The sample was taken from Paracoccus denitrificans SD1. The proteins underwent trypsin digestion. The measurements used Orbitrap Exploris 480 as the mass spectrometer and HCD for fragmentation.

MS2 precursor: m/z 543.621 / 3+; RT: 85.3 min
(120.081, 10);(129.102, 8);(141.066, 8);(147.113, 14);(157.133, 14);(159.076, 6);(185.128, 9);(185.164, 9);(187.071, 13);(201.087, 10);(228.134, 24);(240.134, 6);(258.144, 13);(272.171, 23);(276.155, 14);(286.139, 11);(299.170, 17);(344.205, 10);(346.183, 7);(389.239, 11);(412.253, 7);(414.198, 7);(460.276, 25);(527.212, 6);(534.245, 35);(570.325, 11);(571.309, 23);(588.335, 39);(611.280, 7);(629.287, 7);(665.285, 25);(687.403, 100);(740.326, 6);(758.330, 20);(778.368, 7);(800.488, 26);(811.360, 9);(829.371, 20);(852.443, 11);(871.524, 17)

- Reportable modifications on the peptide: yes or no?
  Nope.

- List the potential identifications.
  * ADVQGSAEAIVQALEK, confident, 99%

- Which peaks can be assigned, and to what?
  {"129.102": "y1-H2O", "147.113": "y1", "157.133": "int(AI-CO)", "159.076": "a2", "185.128": "int(AI)", "187.071": "b2", "201.087": "int(AE)", "228.134": "int(VQ)", "258.144": "a3", "276.155": "y2", "286.139": "b3", "299.170": "int(VQA)", "344.205": "y6++", "389.239": "y3", "412.253": "int(AIVQ)", "414.198": "b4", "460.276": "y4", "570.325": "y5-H2O", "571.309": "y5-NH3", "588.335": "y5", "611.280": "b7-H2O", "629.287": "b7", "687.403": "y6", "740.326": "b8-H2O", "758.330": "b8", "800.488": "y7", "811.360": "b9-H2O", "829.371": "b9", "871.524": "y8"}

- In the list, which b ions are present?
  b2, b3, b4, b7, b8 and b9.